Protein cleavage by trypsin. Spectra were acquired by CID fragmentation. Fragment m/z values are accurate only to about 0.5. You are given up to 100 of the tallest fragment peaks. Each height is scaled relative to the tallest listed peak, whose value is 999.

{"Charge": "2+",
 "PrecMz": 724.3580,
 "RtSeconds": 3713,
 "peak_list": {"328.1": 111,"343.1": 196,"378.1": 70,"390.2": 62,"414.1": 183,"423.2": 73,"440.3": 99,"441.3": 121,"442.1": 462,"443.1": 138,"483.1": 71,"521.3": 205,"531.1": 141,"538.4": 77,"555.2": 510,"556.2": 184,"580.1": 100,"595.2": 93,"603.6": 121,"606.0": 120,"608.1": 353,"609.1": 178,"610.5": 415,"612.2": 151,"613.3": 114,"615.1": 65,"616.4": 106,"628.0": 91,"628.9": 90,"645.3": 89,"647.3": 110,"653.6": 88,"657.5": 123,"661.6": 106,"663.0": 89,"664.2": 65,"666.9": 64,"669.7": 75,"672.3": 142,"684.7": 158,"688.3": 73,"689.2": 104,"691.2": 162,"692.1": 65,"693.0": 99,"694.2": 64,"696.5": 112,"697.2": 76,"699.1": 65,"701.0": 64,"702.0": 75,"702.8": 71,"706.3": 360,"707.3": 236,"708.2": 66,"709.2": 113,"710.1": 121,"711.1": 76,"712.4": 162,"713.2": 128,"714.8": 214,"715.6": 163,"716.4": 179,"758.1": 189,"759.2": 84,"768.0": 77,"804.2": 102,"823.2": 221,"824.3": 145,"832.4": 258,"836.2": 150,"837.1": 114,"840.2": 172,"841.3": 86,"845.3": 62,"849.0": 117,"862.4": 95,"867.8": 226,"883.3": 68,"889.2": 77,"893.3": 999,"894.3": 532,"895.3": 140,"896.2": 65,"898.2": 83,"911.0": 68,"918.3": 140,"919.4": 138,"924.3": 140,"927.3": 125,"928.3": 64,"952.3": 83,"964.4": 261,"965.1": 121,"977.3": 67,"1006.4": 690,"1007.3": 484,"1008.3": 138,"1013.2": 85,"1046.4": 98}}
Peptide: DLNVIGDISMQDK (prob. 0.99)
Molecular formula: C60H102N16O23S
Mass error: -0.7 ppm
Matched intensity: 36%
Bonds covered: 8 of 12
Order taken from the database: D7-I8, S9-M10, Q11-K13
Fragment assignments:
- 343.1: b3
- 390.2: y3
- 414.1: a4
- 442.1: b4
- 443.1: b4 M+1
- 555.2: b5
- 556.2: b5 M+1
- 608.1: y5
- 609.1: y5 M+1
- 610.5: y11^2
- 612.2: b6
- 666.9: y12^2
- 893.3: y8
- 894.3: y8 M+1
- 1006.4: y9
- 1007.3: y9 M+1